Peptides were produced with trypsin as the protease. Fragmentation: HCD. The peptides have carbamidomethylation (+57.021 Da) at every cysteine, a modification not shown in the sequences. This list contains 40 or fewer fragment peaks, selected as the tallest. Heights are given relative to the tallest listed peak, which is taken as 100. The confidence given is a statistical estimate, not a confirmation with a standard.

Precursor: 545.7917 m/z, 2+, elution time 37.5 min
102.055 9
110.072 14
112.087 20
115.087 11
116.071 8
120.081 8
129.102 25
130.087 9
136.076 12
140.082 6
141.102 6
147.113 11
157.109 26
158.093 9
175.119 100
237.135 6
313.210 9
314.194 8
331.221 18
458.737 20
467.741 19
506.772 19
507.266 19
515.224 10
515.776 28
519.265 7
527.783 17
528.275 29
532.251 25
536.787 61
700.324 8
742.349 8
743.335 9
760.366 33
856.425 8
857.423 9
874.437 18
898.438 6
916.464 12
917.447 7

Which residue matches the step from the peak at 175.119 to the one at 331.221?
The residue matching the gap of 156.102 is arginine (R), residue mass 156.101.

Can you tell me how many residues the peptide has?
Length: 8 residues.

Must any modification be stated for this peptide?
None.

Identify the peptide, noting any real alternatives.
RPYDLDRR
Probability: 0.99
Alternatives: none close

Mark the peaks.
112.09 imm R-17 | 136.08 imm Y | 157.11 y1-18 | 158.09 y1-17 | 175.12 y1 | 237.14 b2-17 | 313.21 y2-18 | 314.19 y2-17 | 331.22 y2 | 458.74 b7(2+) | 467.74 y7(2+) | 515.22 b4-17 | 532.25 b4 | 536.79 prec-18(2+) | 742.35 b6-18 | 743.34 b6-17 | 760.37 b6 | 916.46 b7 | 917.45 y7-17

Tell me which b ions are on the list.
b4, b6 and b7.

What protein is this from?
Scaffold attachment factor B1 (SAFB, Q15424, Homo sapiens), residues 712 to 719 (not unique: other genes encoding it, 1).